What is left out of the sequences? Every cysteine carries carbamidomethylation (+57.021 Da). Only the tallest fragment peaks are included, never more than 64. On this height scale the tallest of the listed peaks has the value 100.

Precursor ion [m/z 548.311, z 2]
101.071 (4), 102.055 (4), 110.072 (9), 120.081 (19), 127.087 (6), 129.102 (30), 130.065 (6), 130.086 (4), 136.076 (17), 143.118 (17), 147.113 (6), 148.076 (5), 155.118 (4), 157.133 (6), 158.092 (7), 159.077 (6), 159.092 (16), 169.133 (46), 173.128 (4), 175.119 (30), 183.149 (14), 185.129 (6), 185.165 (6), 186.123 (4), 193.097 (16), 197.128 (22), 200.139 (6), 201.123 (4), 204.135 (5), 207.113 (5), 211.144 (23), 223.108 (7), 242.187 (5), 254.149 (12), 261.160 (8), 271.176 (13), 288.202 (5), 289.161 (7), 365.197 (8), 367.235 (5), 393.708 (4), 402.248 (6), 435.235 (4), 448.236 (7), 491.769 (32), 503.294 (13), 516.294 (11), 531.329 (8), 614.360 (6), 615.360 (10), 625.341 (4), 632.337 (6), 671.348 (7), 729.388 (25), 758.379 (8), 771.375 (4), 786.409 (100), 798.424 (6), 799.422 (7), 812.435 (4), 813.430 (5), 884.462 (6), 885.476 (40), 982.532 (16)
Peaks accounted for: none made
Leading candidate: no reliable match
Neutral mass: 1094.607 Da

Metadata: The biological source of the sample is Equus caballus. Sample details: material: embryo (conceptus). The protein sample was treated with trypsin for digestion. Fragmentation by HCD; spectra measured on Q Exactive HF.